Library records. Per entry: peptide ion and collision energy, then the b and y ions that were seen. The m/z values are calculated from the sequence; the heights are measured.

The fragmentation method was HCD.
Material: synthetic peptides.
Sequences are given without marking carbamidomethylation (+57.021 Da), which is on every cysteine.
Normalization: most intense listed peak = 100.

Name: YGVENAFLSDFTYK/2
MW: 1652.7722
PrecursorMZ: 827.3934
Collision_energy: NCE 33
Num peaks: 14
147.113 75 y1+
221.092 95 b2+
310.176 21 y2+
320.160 35 b3+
411.224 32 y3+
449.203 29 b4+
558.292 48 y4+
673.319 26 y5+
760.351 92 y6+
873.435 64 y7+
1020.504 100 y8+
1091.541 57 y9+
1205.584 63 y10+
1334.626 38 y11+

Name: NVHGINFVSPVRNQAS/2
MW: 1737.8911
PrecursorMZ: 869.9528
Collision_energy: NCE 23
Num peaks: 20
214.119 2 b2+
351.178 22 b3+
408.199 7 b4+
521.283 17 b5+
575.290 6 y5+
635.326 10 b6+
763.397 100 y14++
771.411 20 y7+
781.913 13 b14++
782.394 11 b7+
812.931 9 y15++
817.432 55 b15++
858.443 24 y8+
881.463 20 b8+
957.511 10 y9+
968.495 13 b9+
1104.580 5 y10+
1218.623 17 y11+
1331.707 3 y12+
1388.728 16 y13+

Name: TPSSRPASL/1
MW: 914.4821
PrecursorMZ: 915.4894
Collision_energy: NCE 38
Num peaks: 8
199.108 49 b2+
219.134 27 y2+
286.140 31 b3+
387.224 95 y4+
529.273 100 b5+
543.325 22 y5+
630.357 20 y6+
814.442 37 y8+

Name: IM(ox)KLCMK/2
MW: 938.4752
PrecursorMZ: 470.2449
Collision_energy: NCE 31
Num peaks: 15
147.113 24 y1+
261.127 21 b2+
276.138 6 y4++
278.153 12 y2+
331.672 2 b5++
340.185 8 y5++
389.222 6 b3+
413.703 78 y6++
438.184 29 y3+
502.306 2 b4+
551.268 50 y4+
662.336 6 b5+
679.363 100 y5+
793.377 2 b6+
826.398 34 y6+

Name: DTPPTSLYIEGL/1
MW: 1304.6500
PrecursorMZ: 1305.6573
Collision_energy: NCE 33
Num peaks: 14
132.102 4 y1+
217.082 3 b2+
314.135 7 b3+
318.166 7 y3+
431.250 4 y4+
512.235 6 b5+
594.313 4 y5+
599.267 14 b6+
712.351 48 b7+
875.415 51 b8+
988.499 17 b9+
992.530 5 y9+
1089.583 100 y10+
1174.563 5 b11+

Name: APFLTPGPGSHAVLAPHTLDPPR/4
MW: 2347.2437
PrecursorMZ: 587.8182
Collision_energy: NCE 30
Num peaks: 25
169.097 22 b2+
175.119 11 y1+
316.166 19 b3+
369.224 100 y3+
429.250 9 b4+
466.751 11 y8++
484.251 4 y4+
502.270 8 y9++
504.276 3 y14+++
555.634 8 y16+++
558.812 4 y10++
574.641 11 y17+++
597.336 5 y5+
606.992 61 y18+++
622.340 3 b19+++
640.674 24 y19+++
660.683 5 b20+++
678.369 4 y20+++
698.383 12 y6+
712.394 4 y13++
832.947 7 y16++
861.458 6 y17++
909.984 16 y18++
932.495 5 y8+
960.508 4 y19++

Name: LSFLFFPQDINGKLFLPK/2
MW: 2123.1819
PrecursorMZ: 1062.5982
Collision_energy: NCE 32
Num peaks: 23
147.113 5 y1+
201.123 6 b2+
244.166 44 y2+
348.192 48 b3+
357.250 7 y3+
461.276 16 b4+
504.318 2 y4+
608.344 12 b5+
617.402 5 y5+
685.396 32 y12++
745.497 2 y6+
755.413 2 b6+
758.930 17 y13++
802.519 6 y7+
832.464 2 y14++
916.561 10 y8+
1029.646 10 y9+
1144.672 8 y10+
1272.731 5 y11+
1369.784 100 y12+
1516.852 28 y13+
1620.878 2 b14+
1663.921 12 y14+

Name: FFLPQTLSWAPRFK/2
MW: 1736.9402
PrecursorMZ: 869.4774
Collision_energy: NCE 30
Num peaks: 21
147.113 2 y1+
294.181 1 y2+
295.144 70 b2+
408.228 8 b3+
547.335 24 y4+
617.341 4 y10++
618.372 15 y5+
633.340 1 b5+
665.867 100 y11++
722.409 21 y12++
734.387 3 b6+
795.943 1 y13++
796.425 2 b13++
804.452 14 y6+
847.471 1 b7+
891.484 31 y7+
1004.568 14 y8+
1105.615 22 y9+
1233.674 7 y10+
1330.727 59 y11+
1443.811 5 y12+